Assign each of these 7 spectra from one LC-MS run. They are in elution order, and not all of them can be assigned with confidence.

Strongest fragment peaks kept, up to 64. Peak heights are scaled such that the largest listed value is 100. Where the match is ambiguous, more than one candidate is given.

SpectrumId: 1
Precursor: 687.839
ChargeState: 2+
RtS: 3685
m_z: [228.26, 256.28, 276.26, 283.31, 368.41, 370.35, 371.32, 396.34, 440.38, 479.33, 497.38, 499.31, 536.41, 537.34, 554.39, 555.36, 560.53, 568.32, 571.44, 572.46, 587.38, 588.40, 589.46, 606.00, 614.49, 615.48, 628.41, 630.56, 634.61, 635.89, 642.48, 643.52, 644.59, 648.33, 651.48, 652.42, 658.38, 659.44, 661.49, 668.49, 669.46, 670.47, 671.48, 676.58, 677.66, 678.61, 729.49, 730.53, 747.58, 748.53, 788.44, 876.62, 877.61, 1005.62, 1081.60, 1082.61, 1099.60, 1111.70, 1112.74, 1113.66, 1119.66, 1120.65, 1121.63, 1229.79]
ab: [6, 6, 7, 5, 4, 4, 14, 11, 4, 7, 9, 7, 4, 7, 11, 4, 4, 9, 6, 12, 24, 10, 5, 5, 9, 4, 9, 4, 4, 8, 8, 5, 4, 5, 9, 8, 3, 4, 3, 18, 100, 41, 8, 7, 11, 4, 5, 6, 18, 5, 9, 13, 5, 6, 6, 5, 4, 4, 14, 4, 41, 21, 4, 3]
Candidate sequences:
#1 [Carbamidomethyl]-VVNEEC[Carbamidomethyl]PTITR - 0.65
Peak labels:
m/z 1119.66: y9
m/z 587.38: y5
m/z 1120.65: y9+i
m/z 747.58: y6
m/z 371.32: y3-H2O
m/z 876.62: y7
m/z 588.40: y5+i
m/z 628.41: b5
m/z 788.44: b6
m/z 499.31: b4
m/z 276.26: y2
m/z 228.26: a2
m/z 1081.60: b9-H2O
m/z 730.53: y6-NH3
m/z 1005.62: y8
m/z 256.28: b2
m/z 748.53: y6+i
m/z 877.61: y7+i
m/z 729.49: y6-H2O
m/z 560.53: y9^2
m/z 1099.60: b9
m/z 370.35: b3

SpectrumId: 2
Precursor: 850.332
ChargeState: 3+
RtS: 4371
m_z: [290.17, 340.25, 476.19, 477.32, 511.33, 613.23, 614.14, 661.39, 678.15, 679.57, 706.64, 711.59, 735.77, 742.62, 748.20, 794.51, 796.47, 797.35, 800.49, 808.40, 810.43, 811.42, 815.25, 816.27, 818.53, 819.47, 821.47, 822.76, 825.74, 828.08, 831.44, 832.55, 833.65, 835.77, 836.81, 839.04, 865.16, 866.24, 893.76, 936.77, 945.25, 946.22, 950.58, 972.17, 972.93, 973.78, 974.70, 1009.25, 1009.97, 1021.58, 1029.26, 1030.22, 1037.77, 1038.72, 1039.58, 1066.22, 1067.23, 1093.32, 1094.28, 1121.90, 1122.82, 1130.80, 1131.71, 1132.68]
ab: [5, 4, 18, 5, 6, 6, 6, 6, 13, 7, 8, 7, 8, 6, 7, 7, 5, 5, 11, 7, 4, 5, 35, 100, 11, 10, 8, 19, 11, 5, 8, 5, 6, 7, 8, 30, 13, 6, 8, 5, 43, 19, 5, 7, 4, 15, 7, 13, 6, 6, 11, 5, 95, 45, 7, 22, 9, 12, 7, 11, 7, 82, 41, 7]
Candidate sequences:
#1 C[Carbamidomethyl]EE[Carbamidomethyl]GQC[Carbamidomethyl]VC[Carbamidomethyl]DEGFAGVDC[Carbamidomethyl]SEKR - 0.65
#2 C[Carbamidomethyl]E[Carbamidomethyl]EGQC[Carbamidomethyl]VC[Carbamidomethyl]DEGFAGVDC[Carbamidomethyl]SEKR - 0.05
Peak labels, assuming the first:
m/z 1037.77: y18^2
m/z 1130.80: y19^2
m/z 945.25: y16^2
m/z 815.25: y14^2
m/z 476.19: b3
m/z 1009.25: y17^2
m/z 865.16: y15^2
m/z 678.15: y12^2
m/z 800.49: b13^2
m/z 1121.90: y19-NH3^2 or y19-H2O^2
m/z 821.47: b6
m/z 794.51: y6
m/z 511.33: y9^2
m/z 1021.58: y9
m/z 613.23: y11^2
m/z 477.32: b3+i
m/z 290.17: b2
m/z 950.58: y8
m/z 340.25: y5^2

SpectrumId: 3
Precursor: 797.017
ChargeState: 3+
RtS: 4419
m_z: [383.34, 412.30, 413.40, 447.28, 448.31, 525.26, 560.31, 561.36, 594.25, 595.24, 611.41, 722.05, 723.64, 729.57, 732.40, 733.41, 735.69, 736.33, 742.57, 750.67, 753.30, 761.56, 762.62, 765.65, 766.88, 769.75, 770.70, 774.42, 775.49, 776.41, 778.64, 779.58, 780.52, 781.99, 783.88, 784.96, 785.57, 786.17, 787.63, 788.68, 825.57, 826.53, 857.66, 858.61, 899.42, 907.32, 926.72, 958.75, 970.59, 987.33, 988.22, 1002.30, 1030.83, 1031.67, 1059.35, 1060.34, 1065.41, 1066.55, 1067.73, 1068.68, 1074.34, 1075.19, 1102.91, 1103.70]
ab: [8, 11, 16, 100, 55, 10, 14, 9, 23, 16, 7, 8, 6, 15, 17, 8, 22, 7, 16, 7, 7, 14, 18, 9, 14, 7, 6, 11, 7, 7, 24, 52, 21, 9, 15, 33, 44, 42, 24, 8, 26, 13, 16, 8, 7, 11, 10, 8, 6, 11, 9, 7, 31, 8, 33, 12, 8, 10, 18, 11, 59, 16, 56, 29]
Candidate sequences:
#1 GQSGSC[Carbamidomethyl]VDVNE[Carbamidomethyl]C[Carbamidomethyl]LTPGVC[Carbamidomethyl]AHGK - 0.15
#2 GQSGSC[Carbamidomethyl]VD[Carbamidomethyl]VNEC[Carbamidomethyl]LTPGVC[Carbamidomethyl]AHGK - 0.15
Peak labels, assuming the first:
m/z 1102.91: y20^2
m/z 1059.35: y19^2
m/z 1030.83: y18^2
m/z 825.57: y8
m/z 732.40: b13^2
m/z 413.40: y8^2
m/z 857.66: y15^2
m/z 826.53: y8+i
m/z 987.33: y17^2 or b10-NH3
m/z 412.30: y4
m/z 907.32: y16^2
m/z 750.67: y13^2

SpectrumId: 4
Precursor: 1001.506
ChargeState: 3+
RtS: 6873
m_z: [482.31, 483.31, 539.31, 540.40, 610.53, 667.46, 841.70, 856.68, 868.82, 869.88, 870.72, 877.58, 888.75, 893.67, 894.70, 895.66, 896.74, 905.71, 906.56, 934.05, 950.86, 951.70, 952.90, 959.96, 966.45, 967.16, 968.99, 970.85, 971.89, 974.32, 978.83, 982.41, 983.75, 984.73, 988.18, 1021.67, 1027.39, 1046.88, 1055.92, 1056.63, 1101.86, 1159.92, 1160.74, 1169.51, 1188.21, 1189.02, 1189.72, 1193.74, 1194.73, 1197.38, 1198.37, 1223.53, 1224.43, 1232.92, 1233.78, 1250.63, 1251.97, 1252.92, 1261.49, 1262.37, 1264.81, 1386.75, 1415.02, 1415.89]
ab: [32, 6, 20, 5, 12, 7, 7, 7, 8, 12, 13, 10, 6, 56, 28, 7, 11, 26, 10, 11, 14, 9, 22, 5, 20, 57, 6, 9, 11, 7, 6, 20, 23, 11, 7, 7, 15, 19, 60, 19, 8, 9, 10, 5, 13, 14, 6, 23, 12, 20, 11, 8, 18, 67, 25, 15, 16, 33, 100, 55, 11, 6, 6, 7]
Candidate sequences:
#1 FGGEH[Carbamidomethyl]VPNSPFQVTALAGDQPSVQPPLR - 0.15
#2 [Carbamidomethyl]-FGGEHVPNSPFQVTALAGDQPSVQPPLR - 0.15
#3 FGGE[Carbamidomethyl]HVPNSPFQVTALAGDQPSVQPPLR - 0.10
Peak labels, assuming the first:
m/z 1261.49: b24^2
m/z 1055.92: b20^2
m/z 893.67: y8
m/z 482.31: y4
m/z 894.70: y8+i
m/z 905.71: b17^2
m/z 1193.74: y11
m/z 1197.38: b23^2
m/z 982.41: b9
m/z 1188.21: b23-H2O^2
m/z 1194.73: y11+i
m/z 869.88: b16^2
m/z 610.53: y5
m/z 934.05: b18^2
m/z 1264.81: y12
m/z 1021.67: y9
m/z 483.31: y4+i
m/z 1415.02: b27^2

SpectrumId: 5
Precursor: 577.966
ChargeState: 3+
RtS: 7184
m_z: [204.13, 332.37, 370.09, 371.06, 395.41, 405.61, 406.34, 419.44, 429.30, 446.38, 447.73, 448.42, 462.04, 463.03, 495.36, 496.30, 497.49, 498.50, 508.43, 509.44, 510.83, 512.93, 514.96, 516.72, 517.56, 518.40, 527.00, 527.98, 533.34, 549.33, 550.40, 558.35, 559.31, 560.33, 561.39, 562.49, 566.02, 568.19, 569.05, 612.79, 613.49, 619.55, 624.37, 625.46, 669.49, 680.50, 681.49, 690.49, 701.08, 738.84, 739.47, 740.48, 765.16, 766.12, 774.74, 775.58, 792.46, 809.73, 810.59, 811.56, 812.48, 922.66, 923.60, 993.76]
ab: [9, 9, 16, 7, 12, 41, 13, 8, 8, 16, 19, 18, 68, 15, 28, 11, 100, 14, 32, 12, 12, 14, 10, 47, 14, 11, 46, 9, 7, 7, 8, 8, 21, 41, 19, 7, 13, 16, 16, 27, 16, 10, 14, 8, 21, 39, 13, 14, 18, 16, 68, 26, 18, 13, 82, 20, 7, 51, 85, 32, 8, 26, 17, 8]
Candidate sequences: unknown

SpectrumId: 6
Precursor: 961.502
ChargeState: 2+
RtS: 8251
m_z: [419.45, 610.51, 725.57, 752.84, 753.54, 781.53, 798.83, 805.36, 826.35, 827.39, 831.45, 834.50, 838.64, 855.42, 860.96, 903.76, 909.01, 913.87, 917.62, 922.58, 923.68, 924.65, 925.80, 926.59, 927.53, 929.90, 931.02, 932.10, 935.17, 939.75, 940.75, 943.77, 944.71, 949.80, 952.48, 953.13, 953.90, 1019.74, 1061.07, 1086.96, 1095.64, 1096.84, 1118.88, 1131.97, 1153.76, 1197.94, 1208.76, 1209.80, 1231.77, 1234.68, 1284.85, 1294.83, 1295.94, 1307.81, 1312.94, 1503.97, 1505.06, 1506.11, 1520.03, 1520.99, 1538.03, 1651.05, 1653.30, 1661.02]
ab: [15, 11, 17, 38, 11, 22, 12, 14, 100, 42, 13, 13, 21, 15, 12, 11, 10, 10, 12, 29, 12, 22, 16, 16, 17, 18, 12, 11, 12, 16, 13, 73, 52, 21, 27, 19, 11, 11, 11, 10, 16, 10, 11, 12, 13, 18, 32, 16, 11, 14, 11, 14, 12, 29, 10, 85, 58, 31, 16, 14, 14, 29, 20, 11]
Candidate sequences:
#1 [Carbamidomethyl]-TLFPVVLEQLDDYNAK - 0.75
Peak labels:
m/z 826.35: y14^2
m/z 1503.97: y13
m/z 1505.06: y13+i
m/z 752.84: y13^2
m/z 1208.76: y10
m/z 1651.05: y14
m/z 1307.81: y11
m/z 838.64: y7
m/z 1197.94: b10
m/z 725.57: y6
m/z 1209.80: y10+i
m/z 1095.64: y9
m/z 419.45: b3
m/z 1294.83: b11-H2O
m/z 1295.94: b11-H2O+i
m/z 610.51: y5
m/z 1312.94: b11
m/z 1096.84: y9+i

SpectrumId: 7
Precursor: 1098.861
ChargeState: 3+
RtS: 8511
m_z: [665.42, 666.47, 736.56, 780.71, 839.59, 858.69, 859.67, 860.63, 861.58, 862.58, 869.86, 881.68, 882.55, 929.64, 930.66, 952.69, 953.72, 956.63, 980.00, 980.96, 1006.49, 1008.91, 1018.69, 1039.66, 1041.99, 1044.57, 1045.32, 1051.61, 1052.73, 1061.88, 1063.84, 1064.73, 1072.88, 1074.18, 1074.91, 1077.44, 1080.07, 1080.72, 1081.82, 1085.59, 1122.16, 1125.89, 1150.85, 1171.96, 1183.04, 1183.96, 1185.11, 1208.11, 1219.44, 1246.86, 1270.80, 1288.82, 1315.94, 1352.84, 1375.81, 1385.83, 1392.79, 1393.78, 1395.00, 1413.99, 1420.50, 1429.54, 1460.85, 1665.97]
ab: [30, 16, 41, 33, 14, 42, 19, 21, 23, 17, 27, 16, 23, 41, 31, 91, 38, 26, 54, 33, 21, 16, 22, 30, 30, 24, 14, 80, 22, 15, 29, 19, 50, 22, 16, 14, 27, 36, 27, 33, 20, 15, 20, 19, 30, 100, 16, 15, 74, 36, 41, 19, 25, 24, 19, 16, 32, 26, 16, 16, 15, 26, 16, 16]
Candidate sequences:
#1 LEVLGC[Carbamidomethyl]SVAPVYSYYAQ[Deamidated]NEVVATDDLDFR - 0.45
#2 LEVLGC[Carbamidomethyl]SVAPVYSYYAQN[Deamidated]EVVATDDLDFR - 0.25
#3 LEVLGC[Carbamidomethyl]SVAPVYSYYAQNEVVATDDLDFR at M+1 - 0.15
Peak labels, assuming the first:
m/z 1183.96: y20^2
m/z 952.69: y8
m/z 1051.61: y9
m/z 1219.44: y21^2
m/z 858.69: b8
m/z 1270.80: b12-H2O
m/z 929.64: b9
m/z 953.72: y8+i
m/z 780.71: y6
m/z 1085.59: y18^2
m/z 930.66: b9+i
m/z 665.42: y5
m/z 1315.94: b24^2
m/z 1052.73: y9+i
m/z 1150.85: y10
m/z 1375.81: b13 or y12-H2O
m/z 859.67: b8+i
m/z 1288.82: b12
m/z 881.68: y7
m/z 666.47: y5+i
m/z 1008.91: b18^2
m/z 1125.89: b11

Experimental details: The sample was taken from Homo sapiens. Conditions of this sample: material: carotid atherosclerotic plaque tissue; clinical group: carotid atherosclerosis; method: SDS-PAGE in-gel tryptic digest, label-free LC-MS/MS; fraction: gel band 1. The digestion used trypsin. Fragmentation used: CID. Fragment masses are of low resolution, good to about 0.5 m/z.